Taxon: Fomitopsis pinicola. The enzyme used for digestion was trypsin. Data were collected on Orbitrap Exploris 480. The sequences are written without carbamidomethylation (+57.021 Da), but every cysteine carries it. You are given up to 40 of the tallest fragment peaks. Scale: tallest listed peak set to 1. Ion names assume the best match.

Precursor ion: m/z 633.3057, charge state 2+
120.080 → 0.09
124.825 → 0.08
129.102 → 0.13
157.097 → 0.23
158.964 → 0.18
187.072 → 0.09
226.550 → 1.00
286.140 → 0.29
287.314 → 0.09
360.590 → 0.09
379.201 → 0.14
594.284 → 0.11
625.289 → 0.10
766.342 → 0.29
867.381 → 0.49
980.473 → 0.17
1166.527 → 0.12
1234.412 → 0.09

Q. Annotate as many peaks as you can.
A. y3 at 379.201, y5 at 594.284, y7 at 766.342, y8 at 867.381, y9 at 980.473, y11 at 1166.527, b2 at 157.097, b3 at 286.140, a2 at 129.102, internal GE at 187.072

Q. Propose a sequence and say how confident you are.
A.
* VGELTGDSQMTK, probability 0.95